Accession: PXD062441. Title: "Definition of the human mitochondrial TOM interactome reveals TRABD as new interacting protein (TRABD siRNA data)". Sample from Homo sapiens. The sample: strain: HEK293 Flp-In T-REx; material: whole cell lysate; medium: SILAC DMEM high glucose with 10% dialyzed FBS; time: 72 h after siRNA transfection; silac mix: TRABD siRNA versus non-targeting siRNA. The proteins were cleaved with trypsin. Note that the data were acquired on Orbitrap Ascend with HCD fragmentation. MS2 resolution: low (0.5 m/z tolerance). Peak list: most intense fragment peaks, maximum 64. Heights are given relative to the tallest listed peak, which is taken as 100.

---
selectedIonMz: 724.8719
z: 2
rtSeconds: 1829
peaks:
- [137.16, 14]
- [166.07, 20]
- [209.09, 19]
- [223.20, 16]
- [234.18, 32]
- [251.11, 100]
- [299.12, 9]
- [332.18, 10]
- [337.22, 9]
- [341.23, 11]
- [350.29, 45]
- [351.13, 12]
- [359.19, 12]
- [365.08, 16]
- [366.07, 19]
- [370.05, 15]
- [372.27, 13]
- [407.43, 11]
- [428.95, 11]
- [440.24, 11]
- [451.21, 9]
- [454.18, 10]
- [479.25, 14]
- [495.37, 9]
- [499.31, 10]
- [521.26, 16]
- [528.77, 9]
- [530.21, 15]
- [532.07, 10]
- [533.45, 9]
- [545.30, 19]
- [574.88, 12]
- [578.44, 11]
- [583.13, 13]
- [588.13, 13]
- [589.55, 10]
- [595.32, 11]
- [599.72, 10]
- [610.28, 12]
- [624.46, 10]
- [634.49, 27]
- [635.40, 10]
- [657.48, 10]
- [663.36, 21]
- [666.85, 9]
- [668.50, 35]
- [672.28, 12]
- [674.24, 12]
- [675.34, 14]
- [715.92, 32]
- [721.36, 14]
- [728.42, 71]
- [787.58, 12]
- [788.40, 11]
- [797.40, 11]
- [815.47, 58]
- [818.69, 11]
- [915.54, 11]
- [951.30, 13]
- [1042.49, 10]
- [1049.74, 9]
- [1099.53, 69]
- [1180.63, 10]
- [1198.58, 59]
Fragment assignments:
530.21: y4
728.42: y6 +PT
815.47: y7 +S
1042.49: y9 +NI
1099.53: y10 +G
1198.58: y11 +V
668.50: y12(2+) +H
251.11: b2 +LH
350.29: b3 +V
521.26: b5 +GN
634.49: b6 +I
721.36: b7 +S
1180.63: b11
137.16: y1-H2O
797.40: y7-H2O
332.18: b3-H2O
223.20: a2
715.92: prec-H2O(2+)
351.13: b3 iso1
635.40: b6 iso1
Candidate peptides: {"LHVGNISPTC(cam)TNK(+8)": "99%"}
Mods: carbamidomethylation on C10 and a heavy SILAC label on K13
Molecular formula: C54[13C]6H101N17[15N]2O20S
Calculated monoisotopic mass: 1447.7333 Da
Error: -2.8 ppm
Cleavages seen: 9 of 12
Protein: RNA-binding protein 4 (RBM4, Q9BWF3)
Organism: Homo sapiens
Measured neutral mass: 1447.729 Da
Residues the ladder does not order: P8-T9, C10-T11, N12-K13